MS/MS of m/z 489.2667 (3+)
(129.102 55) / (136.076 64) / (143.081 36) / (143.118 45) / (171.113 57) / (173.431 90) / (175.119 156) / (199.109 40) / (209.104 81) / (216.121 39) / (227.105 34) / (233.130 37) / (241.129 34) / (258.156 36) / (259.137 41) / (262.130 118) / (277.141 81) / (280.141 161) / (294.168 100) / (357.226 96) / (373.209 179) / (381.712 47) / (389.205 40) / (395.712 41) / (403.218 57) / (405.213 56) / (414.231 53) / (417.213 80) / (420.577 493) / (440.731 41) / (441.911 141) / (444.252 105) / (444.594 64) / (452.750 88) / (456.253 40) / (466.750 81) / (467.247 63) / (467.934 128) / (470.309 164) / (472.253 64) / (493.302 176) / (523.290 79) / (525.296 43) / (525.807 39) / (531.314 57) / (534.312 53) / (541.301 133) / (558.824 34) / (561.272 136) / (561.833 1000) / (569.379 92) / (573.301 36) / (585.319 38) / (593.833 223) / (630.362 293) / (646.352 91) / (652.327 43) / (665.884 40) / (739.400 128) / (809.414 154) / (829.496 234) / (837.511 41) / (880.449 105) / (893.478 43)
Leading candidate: AAHHRPYVIVM(ox)R (prob. 99%)
Mods: oxidation on M11; Monoisotopic mass: 1464.7772 Da; Error: +0.7 ppm; Share of listed intensity explained: 51%; Cleavages seen: 8 of 11; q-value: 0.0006; Protein match: Probable cytosol aminopeptidase (pepA, Q8RHT8); Order taken from the database: P6-Y7, V10-M11
Fragment matches:
- 136.076: imm. Y
- 143.081: b2
- 175.119: y1
- 209.104: b4(2+)
- 258.156: y2-CH4SO
- 262.130: b3-H2O
- 280.141: b3
- 357.226: y3-CH4SO
- 417.213: b7(2+)
- 441.911: y10(3+)
- 466.750: b8(2+)
- 467.934: precursor-CH4SO(3+)
- 470.309: y4-CH4SO
- 493.302: y8-CH4SO(2+)
- 523.290: b9(2+)
- 525.296: y8(2+)
- 534.312: y4
- 561.833: y9-CH4SO(2+)
- 569.379: y5-CH4SO
- 573.301: b5
- 585.319: y9-NH3(2+)
- 593.833: y9(2+)
- 646.352: b11(2+)
- 829.496: y7-CH4SO

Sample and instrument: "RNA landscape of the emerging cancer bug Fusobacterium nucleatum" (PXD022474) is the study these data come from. The biological material was derived from Fusobacterium nucleatum subsp. nucleatum ATCC 23726. For digestion, trypsin was used. Setup: Orbitrap Fusion, HCD.